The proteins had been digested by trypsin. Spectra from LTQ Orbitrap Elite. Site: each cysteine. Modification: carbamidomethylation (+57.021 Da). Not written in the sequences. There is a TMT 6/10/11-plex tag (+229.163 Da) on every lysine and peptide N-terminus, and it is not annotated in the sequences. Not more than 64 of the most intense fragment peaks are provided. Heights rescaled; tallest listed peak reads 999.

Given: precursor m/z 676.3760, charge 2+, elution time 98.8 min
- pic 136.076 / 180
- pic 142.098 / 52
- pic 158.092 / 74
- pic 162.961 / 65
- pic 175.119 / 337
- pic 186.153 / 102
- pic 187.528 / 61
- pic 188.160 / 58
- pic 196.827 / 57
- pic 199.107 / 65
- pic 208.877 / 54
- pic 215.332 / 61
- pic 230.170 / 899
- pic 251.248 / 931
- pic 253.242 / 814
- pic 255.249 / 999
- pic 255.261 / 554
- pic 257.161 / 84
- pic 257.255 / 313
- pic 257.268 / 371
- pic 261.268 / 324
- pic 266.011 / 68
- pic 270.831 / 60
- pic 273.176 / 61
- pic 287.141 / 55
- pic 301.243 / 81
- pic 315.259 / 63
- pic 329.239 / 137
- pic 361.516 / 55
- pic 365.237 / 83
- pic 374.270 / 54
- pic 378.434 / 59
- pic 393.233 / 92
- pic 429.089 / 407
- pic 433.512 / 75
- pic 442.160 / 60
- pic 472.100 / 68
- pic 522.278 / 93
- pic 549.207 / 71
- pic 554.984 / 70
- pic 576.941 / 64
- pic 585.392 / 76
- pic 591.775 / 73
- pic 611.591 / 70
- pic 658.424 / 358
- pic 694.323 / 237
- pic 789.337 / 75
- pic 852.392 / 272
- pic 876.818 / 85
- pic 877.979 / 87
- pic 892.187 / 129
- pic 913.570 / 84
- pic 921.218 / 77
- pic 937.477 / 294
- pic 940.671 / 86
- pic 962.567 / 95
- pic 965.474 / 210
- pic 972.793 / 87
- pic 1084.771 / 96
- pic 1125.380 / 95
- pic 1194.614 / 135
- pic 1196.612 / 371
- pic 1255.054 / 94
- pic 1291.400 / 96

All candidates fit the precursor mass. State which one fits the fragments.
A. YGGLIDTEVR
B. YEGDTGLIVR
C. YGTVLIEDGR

B - YEGDTGLIVR.

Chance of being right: 99%
Fragment ions: y1 = 175.119; y6 = 658.424; b1 = 393.233; b2 = 522.278; b4 = 694.323; b6 = 852.392; b7 = 965.474; y1-NH3 = 158.092; y2-NH3 = 257.161; a1 = 365.237; a7 = 937.477; imm(Y) = 136.076; intact tag = 230.170